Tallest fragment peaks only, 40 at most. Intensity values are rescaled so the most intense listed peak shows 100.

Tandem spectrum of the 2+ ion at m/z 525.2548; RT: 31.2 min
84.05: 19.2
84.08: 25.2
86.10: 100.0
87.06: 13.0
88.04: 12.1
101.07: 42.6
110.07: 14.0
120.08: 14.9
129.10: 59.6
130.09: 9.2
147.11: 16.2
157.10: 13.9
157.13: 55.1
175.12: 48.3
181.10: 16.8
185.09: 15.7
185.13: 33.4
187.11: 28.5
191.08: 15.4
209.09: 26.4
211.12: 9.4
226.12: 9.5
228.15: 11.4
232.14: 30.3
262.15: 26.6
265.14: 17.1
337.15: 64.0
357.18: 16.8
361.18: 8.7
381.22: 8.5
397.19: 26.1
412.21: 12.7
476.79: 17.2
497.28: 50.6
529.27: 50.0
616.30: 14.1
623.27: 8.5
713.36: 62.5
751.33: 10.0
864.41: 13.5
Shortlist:
  [-17.0265]-QPQPSPAEGR: near certain, 99%
Molecular formula: C44H68N14O16
Monoisotopic mass: 1048.4938 Da
Share of listed intensity explained: 42%
Protein match: Methionine--tRNA ligase, cytoplasmic (MARS1, P56192)
Location: 205-214
Residues the ladder does not order: Q1-P2, P6-A7
Fragment assignments: 84.05 is a(1) | 101.07 is immonium Q | 175.12 is y(1) | 181.10 is a(2) | 191.08 is b(2)-H2O | 209.09 is b(2) | 232.14 is y(2) | 265.14 is y(5)(2+) | 337.15 is b(3) | 357.18 is y(7)(2+) | 361.18 is y(3) | 412.21 is y(8)-H2O(2+) | 529.27 is y(5) | 616.30 is y(6) | 713.36 is y(7)

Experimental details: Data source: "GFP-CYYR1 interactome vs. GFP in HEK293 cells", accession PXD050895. Organism of origin: Homo sapiens. Conditions of this sample: strain: HEK293; material: cell lysate; extract: GFP-Trap affinity pull-down. Proteolytic enzyme: trypsin. Instrument and fragmentation method: Q Exactive HF-X, HCD.